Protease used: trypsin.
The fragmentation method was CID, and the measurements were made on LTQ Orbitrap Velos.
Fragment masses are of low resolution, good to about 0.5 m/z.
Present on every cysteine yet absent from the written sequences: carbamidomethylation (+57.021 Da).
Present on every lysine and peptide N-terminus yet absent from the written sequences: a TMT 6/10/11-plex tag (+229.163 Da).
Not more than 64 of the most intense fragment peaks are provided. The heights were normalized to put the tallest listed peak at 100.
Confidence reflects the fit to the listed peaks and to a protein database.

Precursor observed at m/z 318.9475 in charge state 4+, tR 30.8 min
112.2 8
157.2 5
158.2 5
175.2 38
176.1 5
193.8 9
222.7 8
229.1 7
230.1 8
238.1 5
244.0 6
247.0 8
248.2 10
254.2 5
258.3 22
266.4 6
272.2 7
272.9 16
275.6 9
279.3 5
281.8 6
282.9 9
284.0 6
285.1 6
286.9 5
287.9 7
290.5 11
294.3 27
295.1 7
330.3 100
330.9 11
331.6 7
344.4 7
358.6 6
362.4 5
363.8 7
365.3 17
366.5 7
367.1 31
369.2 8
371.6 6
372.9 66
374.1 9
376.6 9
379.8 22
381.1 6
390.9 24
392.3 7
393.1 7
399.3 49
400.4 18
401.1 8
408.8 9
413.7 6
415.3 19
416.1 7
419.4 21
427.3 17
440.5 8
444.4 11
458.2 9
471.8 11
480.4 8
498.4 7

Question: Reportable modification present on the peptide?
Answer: The answer is no.

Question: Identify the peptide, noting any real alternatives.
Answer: RASDVALRR
How sure: very high

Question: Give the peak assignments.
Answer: {"y1": 175.2, "b1²⁺": 193.8, "y4²⁺": 258.3, "b3²⁺ or y7³⁺": 272.9, "b4²⁺": 330.3, "y6²⁺": 365.3, "b8³⁺": 367.1, "b5²⁺": 379.8, "y7²⁺": 408.8, "b6²⁺": 415.3, "y3 or y8²⁺": 444.4, "b7²⁺": 471.8}

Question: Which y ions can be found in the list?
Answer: y1, y4, y6 and y7.